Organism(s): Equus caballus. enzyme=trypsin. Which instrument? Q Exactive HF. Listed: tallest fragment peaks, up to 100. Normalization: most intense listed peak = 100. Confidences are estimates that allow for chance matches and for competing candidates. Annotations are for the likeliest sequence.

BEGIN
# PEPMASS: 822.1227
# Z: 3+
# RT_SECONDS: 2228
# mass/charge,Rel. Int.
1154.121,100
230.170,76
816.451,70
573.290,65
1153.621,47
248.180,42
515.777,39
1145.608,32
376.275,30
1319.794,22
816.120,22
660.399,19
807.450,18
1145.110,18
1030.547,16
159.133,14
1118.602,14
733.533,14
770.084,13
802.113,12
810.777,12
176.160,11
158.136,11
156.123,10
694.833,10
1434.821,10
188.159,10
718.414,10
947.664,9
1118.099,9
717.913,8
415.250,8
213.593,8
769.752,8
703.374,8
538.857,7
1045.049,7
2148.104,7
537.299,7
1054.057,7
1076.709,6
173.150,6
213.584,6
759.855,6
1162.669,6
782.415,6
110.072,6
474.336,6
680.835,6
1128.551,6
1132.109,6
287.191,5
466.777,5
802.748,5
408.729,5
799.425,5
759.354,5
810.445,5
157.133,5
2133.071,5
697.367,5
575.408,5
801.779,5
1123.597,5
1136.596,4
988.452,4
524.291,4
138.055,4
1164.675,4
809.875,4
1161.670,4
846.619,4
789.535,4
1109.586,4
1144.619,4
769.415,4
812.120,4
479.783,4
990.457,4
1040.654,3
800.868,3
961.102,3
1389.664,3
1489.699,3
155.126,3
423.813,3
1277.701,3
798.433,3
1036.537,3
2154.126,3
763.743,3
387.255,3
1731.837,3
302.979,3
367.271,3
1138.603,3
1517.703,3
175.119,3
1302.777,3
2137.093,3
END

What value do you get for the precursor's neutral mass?
Applying (m/z − 1.00728) × 3 yields 2463.346 Da.

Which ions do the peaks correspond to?
230.170 -> intact tag | 287.191 -> b1 | 367.271 -> y2++ | 376.275 -> y1 | 387.255 -> a2 | 408.729 -> b6++ | 415.250 -> b2 | 423.813 -> y3++ | 474.336 -> y4++ | 515.777 -> b8++ | 538.857 -> y5++ | 573.290 -> b9++ | 660.399 -> y7++ | 694.833 -> b11++ | 717.913 -> y8++ | 718.414 -> y8++ isotope | 733.533 -> y2 | 759.354 -> b12++ | 759.855 -> b12++ isotope | 799.425 -> b6-NH3 | 800.868 -> b13-H2O++ | 809.875 -> b13++ | 816.120 -> parent-H2O+++ | 816.451 -> b6 | 846.619 -> y3 | 947.664 -> y4 | 1030.547 -> b8 | 1036.537 -> b15-NH3++ | 1045.049 -> b15++ | 1076.709 -> y5 | 1128.551 -> b9-NH3 | 1302.777 -> y7-NH3 | 1319.794 -> y7 | 1434.821 -> y8 | 1489.699 -> a12 | 1517.703 -> b12 | 1731.837 -> b14

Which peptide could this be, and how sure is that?
1. [+229.1629]-GQTSGRVDDNEETIK[+229.1629]K[+229.1629] | 0.99

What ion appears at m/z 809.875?
For m/z 809.875, the assignment is b13++: the first 13 residues (GQTSGRVDDNEET), charge 2+.

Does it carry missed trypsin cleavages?
The chain stayed uncut after R6 and K15, which makes 2.

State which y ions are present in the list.
y1, y2, y3, y4, y5, y7 and y8.

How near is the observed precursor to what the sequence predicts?
The deviation from the calculated m/z of 822.1252 is -3.0 ppm.